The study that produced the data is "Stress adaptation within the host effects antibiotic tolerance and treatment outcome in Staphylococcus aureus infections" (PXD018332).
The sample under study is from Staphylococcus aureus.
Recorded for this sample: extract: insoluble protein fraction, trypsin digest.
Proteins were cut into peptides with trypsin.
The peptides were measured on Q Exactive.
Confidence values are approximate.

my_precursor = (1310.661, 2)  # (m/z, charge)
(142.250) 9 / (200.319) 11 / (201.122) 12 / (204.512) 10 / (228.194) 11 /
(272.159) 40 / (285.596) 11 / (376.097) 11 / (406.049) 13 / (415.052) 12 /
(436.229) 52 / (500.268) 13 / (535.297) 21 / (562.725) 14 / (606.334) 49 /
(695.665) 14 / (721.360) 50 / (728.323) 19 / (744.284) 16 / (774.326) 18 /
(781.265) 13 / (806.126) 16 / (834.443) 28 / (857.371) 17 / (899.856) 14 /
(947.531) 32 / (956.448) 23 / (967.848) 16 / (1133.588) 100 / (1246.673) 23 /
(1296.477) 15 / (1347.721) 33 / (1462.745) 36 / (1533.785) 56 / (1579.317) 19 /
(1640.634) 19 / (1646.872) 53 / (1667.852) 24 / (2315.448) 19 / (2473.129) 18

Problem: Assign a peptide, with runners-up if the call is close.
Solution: SIAIDMDEVLADTLGEIIDAVNFR (confident, 99%)

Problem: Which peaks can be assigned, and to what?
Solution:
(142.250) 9 n/a / (200.319) 11 n/a / (201.122) 12 b2 / (204.512) 10 n/a / (228.194) 11 n/a /
(272.159) 40 b3 / (285.596) 11 n/a / (376.097) 11 n/a / (406.049) 13 n/a / (415.052) 12 n/a /
(436.229) 52 y3 / (500.268) 13 b5 / (535.297) 21 y4 / (562.725) 14 n/a / (606.334) 49 y5 /
(695.665) 14 n/a / (721.360) 50 y6 / (728.323) 19 b7-H2O / (744.284) 16 n/a / (774.326) 18 n/a /
(781.265) 13 n/a / (806.126) 16 n/a / (834.443) 28 y7 / (857.371) 17 b8-H2O / (899.856) 14 n/a /
(947.531) 32 y8 / (956.448) 23 n/a / (967.848) 16 n/a / (1133.588) 100 y10 / (1246.673) 23 y11 /
(1296.477) 15 n/a / (1347.721) 33 y12 / (1462.745) 36 y13 / (1533.785) 56 y14 / (1579.317) 19 n/a /
(1640.634) 19 n/a / (1646.872) 53 y15 / (1667.852) 24 n/a / (2315.448) 19 n/a / (2473.129) 18 n/a

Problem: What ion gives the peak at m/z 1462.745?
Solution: m/z 1462.745 = y13; the last 13 residues (DTLGEIIDAVNFR), charge 1+.

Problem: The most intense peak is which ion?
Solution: m/z 1133.588 represents y10, namely the last 10 residues (GEIIDAVNFR), charge 1+.

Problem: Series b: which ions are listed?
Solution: b2, b3 and b5.

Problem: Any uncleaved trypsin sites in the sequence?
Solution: Count: 0.